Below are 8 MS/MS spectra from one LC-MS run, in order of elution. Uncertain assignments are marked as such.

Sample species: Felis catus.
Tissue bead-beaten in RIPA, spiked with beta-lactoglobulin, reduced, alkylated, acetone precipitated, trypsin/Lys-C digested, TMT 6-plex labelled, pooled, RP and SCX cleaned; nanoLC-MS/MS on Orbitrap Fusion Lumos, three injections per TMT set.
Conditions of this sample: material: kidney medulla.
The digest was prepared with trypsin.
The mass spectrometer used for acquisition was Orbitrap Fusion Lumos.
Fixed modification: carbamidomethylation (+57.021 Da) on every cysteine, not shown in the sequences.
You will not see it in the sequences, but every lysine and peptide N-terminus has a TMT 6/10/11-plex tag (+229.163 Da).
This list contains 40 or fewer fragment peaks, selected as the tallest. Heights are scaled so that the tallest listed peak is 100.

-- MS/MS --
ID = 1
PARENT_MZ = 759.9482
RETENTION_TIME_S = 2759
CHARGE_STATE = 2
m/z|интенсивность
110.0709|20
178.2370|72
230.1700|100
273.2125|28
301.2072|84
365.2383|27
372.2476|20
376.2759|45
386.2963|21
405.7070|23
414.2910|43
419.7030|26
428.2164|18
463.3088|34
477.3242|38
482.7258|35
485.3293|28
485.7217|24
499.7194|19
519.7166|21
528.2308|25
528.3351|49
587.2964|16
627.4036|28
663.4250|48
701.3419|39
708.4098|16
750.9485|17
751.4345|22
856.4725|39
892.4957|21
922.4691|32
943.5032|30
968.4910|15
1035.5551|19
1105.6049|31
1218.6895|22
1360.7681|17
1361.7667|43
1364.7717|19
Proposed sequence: unknown

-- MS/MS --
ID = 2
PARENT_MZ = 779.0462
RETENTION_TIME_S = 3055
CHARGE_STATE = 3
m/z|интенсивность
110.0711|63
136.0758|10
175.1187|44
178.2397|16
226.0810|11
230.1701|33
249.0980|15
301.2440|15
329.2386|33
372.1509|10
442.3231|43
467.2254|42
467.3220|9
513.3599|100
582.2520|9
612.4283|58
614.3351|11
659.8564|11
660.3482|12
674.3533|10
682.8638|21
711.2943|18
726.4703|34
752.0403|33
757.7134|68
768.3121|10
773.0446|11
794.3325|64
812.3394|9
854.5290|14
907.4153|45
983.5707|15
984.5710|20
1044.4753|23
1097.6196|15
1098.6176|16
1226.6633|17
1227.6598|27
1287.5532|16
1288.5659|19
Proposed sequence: no reliable match
Seems to contain ions of: VLAVNQENEHLM(ox)EDYER (3+, m/z 778.71): 175.1187 (y1), 442.3231 (b2), 467.2254 (y3), 513.3599 (b3), 582.2520 (y4), 612.4283 (b4), 711.2943 (y5), 726.4703 (b5), 854.5290 (b6), 983.5707 (b7), 1097.6196 (b8), 1226.6633 (b9)

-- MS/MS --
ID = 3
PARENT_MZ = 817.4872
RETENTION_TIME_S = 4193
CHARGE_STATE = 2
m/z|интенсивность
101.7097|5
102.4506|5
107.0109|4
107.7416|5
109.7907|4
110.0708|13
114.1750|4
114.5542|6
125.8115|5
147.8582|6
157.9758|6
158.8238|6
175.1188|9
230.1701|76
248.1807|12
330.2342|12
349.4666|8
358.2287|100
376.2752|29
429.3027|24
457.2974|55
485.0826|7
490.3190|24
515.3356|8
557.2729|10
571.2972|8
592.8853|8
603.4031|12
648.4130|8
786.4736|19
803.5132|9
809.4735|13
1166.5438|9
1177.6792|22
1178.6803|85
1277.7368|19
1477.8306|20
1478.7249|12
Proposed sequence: unidentified

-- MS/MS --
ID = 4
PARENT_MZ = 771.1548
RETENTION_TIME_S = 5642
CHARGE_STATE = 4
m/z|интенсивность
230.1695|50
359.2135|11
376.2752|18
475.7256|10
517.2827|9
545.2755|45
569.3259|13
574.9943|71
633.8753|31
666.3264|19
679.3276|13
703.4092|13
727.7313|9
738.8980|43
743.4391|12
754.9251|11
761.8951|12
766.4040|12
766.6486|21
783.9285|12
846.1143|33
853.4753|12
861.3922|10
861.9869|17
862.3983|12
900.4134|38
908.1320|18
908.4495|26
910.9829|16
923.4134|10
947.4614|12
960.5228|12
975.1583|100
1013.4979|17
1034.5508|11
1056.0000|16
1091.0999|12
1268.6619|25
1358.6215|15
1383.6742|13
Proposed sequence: unknown

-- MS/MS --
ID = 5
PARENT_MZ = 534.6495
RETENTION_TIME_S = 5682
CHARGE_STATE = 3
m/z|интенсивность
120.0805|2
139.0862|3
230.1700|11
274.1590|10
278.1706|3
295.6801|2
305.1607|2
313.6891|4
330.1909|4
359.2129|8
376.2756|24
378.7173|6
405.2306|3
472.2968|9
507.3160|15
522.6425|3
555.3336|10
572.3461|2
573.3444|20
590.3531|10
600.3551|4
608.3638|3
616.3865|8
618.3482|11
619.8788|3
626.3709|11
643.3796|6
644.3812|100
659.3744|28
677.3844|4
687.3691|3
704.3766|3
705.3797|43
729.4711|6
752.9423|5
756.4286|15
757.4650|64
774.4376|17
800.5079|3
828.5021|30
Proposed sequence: EGRSPAGRWK
Probability: 0.30
Marked peaks: 376.2756 (y1), 472.2968 (y6^2), 359.2129 (b1), 572.3461 (b3), 659.3744 (b4), 330.1909 (b4^2), 756.4286 (b5), 378.7173 (b5^2), 405.2306 (b6-H2O^2)

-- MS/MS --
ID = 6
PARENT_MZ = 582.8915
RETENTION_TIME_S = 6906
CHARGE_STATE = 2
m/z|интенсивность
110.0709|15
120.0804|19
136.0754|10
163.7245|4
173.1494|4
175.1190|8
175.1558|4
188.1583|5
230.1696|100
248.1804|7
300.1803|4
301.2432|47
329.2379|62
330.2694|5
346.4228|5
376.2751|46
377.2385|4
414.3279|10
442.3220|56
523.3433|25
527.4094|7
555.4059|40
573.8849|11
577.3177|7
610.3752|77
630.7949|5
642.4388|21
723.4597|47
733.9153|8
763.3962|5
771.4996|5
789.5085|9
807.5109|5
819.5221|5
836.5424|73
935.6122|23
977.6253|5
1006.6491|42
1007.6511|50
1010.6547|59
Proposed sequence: unidentified

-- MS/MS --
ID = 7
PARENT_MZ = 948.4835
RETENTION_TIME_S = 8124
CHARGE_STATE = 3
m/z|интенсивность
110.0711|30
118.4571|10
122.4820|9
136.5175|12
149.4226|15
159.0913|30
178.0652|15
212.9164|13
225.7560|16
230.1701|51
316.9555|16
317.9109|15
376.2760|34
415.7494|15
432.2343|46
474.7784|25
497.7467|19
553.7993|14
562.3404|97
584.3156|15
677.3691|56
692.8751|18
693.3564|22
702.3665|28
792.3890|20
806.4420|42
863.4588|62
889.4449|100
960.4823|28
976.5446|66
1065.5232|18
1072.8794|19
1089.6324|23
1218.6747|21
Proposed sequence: unassigned

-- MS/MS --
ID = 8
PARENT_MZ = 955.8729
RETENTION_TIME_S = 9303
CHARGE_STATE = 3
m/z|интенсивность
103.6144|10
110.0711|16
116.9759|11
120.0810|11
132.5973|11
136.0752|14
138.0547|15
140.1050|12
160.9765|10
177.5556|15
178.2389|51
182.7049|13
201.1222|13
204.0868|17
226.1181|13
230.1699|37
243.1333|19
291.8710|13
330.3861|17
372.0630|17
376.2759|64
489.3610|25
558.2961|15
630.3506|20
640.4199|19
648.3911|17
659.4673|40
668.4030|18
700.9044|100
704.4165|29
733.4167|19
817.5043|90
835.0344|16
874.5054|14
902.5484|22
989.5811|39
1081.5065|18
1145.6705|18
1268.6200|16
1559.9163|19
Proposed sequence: none found